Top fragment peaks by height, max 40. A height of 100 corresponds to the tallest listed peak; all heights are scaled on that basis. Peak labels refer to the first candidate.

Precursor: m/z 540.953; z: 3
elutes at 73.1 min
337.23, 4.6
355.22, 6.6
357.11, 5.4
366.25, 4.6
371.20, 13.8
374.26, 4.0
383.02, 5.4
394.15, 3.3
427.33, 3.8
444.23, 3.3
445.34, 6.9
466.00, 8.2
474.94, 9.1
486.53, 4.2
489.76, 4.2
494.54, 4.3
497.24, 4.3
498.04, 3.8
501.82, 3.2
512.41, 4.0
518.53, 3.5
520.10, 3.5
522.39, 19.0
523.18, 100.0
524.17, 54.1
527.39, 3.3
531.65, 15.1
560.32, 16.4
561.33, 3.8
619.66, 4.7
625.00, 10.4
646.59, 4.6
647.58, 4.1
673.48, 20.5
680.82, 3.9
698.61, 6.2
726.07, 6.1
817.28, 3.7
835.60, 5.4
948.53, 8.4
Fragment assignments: y6 = 673.48, b10-H2O 2+ = 522.39, y5 = 560.32, b10 2+ = 531.65, y11 2+ = 625.00, b9 2+ = 474.94, b9 = 948.53, b9-H2O 2+ = 466.00, y4 = 445.34, b4-H2O = 355.22, y13 2+ = 726.07, b8 = 835.60, y6 2+ = 337.23, y3 = 374.26, y4-H2O = 427.33, y5 isotope = 561.33, y9 2+ = 501.82
Assignment: AVDSVFDTILDALKN 99%
Modified residues: none
Molecular formula: C72H117N17O25
Calculated mass: 1619.8407 Da
Intensity explained: 38%
Cleavages seen: 8 of 14
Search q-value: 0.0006
Protein: DNA-binding protein HU 1 (hbs, P08821)
Position in protein: 24-38
Measured neutral mass: 1619.837 Da

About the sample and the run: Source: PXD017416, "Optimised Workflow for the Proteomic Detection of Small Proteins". This sample is of Bacillus subtilis subsp. subtilis str. 168 origin. Recorded for this sample: strain: 168 trp+; material: cells (intracellular proteins); extract: Lys-C digest; method: LTQ Orbitrap Elite, CID. Method used for fragmentation: CID. Fragments were measured at unit resolution, so match them within 0.5 m/z.